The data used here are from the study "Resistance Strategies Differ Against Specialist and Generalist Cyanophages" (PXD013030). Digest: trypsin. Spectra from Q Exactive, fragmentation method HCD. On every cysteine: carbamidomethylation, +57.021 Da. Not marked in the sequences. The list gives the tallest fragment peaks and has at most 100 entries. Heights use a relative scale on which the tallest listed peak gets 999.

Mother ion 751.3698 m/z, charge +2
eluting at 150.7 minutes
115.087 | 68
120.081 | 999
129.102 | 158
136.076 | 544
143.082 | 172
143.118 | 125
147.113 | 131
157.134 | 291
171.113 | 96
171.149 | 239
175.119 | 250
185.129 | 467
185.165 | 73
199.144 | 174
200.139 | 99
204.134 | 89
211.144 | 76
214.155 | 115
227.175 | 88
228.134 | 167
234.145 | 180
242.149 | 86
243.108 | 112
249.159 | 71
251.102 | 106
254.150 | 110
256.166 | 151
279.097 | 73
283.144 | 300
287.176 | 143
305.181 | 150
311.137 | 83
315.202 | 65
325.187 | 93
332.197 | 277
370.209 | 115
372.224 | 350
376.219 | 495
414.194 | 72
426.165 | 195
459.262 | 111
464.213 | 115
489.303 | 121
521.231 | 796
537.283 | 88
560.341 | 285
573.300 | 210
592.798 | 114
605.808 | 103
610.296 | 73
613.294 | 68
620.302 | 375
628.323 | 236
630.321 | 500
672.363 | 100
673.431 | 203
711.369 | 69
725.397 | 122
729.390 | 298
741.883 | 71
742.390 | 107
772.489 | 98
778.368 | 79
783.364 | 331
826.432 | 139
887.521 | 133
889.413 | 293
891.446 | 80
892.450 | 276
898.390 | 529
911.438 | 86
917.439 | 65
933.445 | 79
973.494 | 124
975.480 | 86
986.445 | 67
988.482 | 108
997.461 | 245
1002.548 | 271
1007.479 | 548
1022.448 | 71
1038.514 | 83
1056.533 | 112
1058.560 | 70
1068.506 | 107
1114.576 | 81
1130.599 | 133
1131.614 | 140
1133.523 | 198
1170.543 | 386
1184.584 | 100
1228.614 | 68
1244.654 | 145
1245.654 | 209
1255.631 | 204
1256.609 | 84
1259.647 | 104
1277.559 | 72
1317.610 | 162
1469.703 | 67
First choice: none found
Observed mass: 1500.725 Da